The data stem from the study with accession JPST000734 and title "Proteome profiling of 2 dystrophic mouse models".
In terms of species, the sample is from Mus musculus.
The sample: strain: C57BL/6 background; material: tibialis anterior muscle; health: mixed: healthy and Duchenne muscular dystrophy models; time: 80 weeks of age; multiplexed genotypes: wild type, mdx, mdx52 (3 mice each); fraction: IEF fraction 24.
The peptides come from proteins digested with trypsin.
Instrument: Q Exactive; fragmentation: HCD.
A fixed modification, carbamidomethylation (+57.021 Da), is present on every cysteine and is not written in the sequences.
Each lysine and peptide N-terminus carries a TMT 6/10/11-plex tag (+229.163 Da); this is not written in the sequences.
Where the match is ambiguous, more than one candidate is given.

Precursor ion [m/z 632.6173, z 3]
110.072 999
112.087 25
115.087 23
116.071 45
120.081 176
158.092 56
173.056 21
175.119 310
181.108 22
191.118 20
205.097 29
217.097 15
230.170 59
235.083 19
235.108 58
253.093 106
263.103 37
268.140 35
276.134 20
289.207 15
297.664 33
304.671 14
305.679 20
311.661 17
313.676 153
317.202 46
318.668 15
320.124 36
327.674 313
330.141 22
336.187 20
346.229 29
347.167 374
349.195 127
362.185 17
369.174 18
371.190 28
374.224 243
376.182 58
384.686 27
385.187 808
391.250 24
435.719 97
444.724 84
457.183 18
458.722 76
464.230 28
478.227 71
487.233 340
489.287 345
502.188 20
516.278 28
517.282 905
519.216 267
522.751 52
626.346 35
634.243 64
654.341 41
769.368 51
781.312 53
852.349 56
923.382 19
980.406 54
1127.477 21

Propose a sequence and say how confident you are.
SGE[+14.0157]HDFGAAFDGDGDR
P(correct): 0.90
Next best: none found

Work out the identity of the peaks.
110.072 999 imm(H)
112.087 25 imm(R-NH3)
115.087 23 n/a
116.071 45 n/a
120.081 176 imm(F)
158.092 56 y1-NH3
173.056 21 int DG
175.119 310 y1
181.108 22 n/a
191.118 20 n/a
205.097 29 int FG
217.097 15 n/a
230.170 59 cleaved tag
235.083 19 n/a
235.108 58 int DF-CO
253.093 106 int HD
263.103 37 int DF
268.140 35 n/a
276.134 20 int FGA
289.207 15 a1
297.664 33 n/a
304.671 14 n/a
305.679 20 n/a
311.661 17 n/a
313.676 153 n/a
317.202 46 b1
318.668 15 b4-H2O++
320.124 36 int DFG
327.674 313 b4++
330.141 22 y3-NH3
336.187 20 n/a
346.229 29 a2
347.167 374 y3
349.195 127 n/a
362.185 17 n/a
369.174 18 n/a
371.190 28 n/a
374.224 243 b2
376.182 58 b5-H2O++
384.686 27 n/a
385.187 808 b5++
391.250 24 n/a
435.719 97 n/a
444.724 84 n/a
457.183 18 int HDFG
458.722 76 b6++
464.230 28 n/a
478.227 71 b7-H2O++
487.233 340 b7++
489.287 345 a3
502.188 20 y5-NH3
516.278 28 n/a
517.282 905 b3
519.216 267 y5
522.751 52 b8++
626.346 35 a4
634.243 64 y6
654.341 41 b4
769.368 51 b5
781.312 53 y7
852.349 56 y8
923.382 19 y9
980.406 54 y10
1127.477 21 y11

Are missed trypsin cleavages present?
The peptide contains none.